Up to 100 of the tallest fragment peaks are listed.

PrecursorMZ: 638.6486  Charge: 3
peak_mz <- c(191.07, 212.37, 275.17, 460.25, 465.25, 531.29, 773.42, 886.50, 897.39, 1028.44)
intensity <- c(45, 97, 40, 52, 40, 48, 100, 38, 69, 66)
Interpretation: LDHVSSEEMLELAANGAK
Certainty: strong
Modifications: none
Molecular formula: C80H132N22O30S
Calculated mass: 1912.9200 Da
Precursor error: +2.1 ppm
Explained intensity: 76%
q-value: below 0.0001
Protein match: Aspartate kinase (NMQ05_13965, A0ACD4B3Z8)
Location: 193-210
Precursor neutral mass: 1912.924 Da
Order not fixed by the main ion series: L1-V4, S5-E8, E11-L12, A14-N15, G16-K18
Assigned peaks: y3 (275.17), y5 (460.25), y6 (531.29), y8 (773.42), y9 (886.50), b4 (465.25), b8 (897.39), b9 (1028.44)

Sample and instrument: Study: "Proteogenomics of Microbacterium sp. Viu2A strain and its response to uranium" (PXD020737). Derived from Microbacterium sp. Protease for the digest: trypsin. Acquisition was done on Q Exactive HF.